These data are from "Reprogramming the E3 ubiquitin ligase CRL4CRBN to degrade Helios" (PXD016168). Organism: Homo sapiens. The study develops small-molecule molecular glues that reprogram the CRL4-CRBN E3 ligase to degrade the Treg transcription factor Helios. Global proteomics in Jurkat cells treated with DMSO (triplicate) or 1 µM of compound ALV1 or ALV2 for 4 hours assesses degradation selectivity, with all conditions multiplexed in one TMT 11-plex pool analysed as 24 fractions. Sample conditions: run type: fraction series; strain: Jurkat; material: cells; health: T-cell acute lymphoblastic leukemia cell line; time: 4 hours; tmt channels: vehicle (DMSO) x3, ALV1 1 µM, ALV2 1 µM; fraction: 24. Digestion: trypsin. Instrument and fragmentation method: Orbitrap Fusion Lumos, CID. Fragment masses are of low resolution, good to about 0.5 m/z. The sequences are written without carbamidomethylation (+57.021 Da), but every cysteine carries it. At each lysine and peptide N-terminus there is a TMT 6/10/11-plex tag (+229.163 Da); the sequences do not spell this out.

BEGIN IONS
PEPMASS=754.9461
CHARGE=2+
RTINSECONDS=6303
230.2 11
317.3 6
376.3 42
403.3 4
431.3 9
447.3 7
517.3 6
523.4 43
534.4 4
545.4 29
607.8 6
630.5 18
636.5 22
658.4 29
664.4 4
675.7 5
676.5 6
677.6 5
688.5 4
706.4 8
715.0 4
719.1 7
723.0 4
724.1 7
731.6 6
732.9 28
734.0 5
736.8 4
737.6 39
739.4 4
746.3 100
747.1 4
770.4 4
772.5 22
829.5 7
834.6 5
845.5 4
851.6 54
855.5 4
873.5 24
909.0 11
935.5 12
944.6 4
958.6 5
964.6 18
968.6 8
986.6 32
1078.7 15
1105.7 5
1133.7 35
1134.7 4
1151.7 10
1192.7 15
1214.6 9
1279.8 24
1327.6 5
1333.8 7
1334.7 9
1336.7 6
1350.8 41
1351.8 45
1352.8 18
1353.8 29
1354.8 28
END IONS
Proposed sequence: SNNINTLFK
How sure: 0.99
PTMs: only the fixed ones
Chemical formula: C62[13C]8H115N15[15N]2O19
Intensity explained: 60%
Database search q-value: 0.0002
Protein: BBSome complex member BBS2 (BBS2, Q9BXC9)
Location: 704-712
Residues the ladder does not order: none
Peak assignments:
317.3 → b(1)+
376.3 → y(1)+
403.3 → a(2)+
431.3 → b(2)+
517.3 → a(3)+
523.4 → y(2)+
545.4 → b(3)+
630.5 → a(4)+
636.5 → y(3)+
658.4 → b(4)+
737.6 → y(4)+
746.3 → precursor-H2O++
772.5 → b(5)+
834.6 → y(5)-NH3+
845.5 → a(6)+
851.6 → y(5)+
855.5 → b(6)-H2O+
873.5 → b(6)+
958.6 → a(7)+
964.6 → y(6)+
968.6 → b(7)-H2O+
986.6 → b(7)+
1078.7 → y(7)+
1105.7 → a(8)+
1133.7 → b(8)+
1134.7 → b(8)+ iso1
1192.7 → y(8)+